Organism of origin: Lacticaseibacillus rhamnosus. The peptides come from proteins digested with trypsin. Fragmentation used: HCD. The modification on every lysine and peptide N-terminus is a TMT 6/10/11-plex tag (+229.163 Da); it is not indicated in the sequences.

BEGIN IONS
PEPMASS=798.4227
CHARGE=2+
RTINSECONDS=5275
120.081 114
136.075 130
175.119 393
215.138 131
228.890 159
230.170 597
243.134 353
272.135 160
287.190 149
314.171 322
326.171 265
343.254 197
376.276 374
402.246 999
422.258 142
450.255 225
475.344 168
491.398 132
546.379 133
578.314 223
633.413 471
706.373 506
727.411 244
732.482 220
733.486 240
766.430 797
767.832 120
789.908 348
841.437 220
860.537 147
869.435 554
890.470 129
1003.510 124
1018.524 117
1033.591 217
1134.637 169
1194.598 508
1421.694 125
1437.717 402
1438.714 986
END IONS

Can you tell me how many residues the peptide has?
It contains 11 residues.

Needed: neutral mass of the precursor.
Using (m/z − 1.00728) × 2, the mass is 1594.831 Da.

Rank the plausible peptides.
GYQQYPLDLNR, probability 0.99

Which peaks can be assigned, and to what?
175.119	y1
402.246	y3
727.411	y6
890.470	y7
1018.524	y8
287.190	b1
450.255	b2
578.314	b3
706.373	b4
869.435	b5
1194.598	b8
272.135	y2-NH3
422.258	a2
841.437	a5
789.908	precursor-NH3++
326.171	PLD internal
136.075	immonium Y
230.170	cleaved tag